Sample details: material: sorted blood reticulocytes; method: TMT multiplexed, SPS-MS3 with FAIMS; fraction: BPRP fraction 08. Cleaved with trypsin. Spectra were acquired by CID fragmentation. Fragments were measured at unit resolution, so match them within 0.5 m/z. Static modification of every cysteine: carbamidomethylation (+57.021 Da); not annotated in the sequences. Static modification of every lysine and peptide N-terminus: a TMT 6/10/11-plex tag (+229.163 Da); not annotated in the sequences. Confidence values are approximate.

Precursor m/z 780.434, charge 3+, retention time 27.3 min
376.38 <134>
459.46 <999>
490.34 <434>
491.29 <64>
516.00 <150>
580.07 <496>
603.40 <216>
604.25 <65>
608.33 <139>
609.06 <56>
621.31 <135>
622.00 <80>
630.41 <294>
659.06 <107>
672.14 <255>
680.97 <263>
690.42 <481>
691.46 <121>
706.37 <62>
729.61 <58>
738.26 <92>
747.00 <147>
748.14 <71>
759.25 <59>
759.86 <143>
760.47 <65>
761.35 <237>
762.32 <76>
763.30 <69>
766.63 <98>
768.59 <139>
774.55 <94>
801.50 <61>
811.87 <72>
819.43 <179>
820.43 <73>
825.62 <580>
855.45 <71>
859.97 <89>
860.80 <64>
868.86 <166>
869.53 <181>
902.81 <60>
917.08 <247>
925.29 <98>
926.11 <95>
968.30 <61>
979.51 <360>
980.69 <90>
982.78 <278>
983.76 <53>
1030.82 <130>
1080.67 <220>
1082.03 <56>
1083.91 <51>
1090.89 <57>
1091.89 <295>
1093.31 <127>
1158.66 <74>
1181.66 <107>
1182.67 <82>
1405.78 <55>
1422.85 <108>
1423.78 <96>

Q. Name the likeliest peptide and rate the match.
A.
  KNTDLQTTCESLNK 0.99

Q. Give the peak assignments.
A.
  376.38 y1
  459.46 b4^2
  490.34 y2
  491.29 y2 isotope
  516.00 b5^2
  580.07 b6^2
  603.40 y3
  604.25 y3 isotope
  630.41 b7^2
  672.14 b8-H2O^2
  680.97 b8^2
  690.42 y4
  691.46 y4 isotope
  760.47 y11-H2O^2
  761.35 b9^2 or y11-NH3^2
  801.50 y5-H2O
  819.43 y5
  820.43 y5 isotope
  825.62 b10^2
  859.97 b11-H2O^2
  868.86 b11^2
  979.51 y6
  980.69 y6 isotope
  982.78 b13^2
  1080.67 y7
  1158.66 b6
  1181.66 y8
  1182.67 y8 isotope
  1405.78 y10-NH3
  1422.85 y10
  1423.78 y10 isotope

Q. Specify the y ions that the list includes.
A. y1, y2, y3, y4, y5, y6, y7, y8 and y10.

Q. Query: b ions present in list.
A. b4, b5, b6, b7, b8, b10, b11 and b13.

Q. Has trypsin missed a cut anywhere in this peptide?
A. The enzyme failed to cut after K1, giving a count of 1.

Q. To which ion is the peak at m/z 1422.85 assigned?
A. You are looking at y10 at m/z 1422.85, which corresponds to the last 10 residues (LQTTCESLNK), charge 1+.